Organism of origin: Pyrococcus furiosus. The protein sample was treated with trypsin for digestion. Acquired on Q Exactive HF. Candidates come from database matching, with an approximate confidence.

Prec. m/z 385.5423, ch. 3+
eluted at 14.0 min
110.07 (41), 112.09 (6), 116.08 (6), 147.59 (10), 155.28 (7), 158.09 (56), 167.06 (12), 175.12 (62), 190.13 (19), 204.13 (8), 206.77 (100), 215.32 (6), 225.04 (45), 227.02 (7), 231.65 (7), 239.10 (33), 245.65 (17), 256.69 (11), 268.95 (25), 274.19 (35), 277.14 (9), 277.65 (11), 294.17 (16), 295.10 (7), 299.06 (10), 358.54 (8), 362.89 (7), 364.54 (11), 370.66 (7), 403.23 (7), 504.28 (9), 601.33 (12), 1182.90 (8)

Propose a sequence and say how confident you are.
HRLM[Oxidation]PTEVR - 0.99

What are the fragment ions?
y1 (175.12); y2 (274.19); y3 (403.23); y4 (504.28); y5 (601.33); b2 (294.17); b2^2 (147.59); b3^2 (204.13); b4^2 (277.65); y1-NH3 (158.09); b2-NH3 (277.14); imm H (110.07); imm R-NH3 (112.09)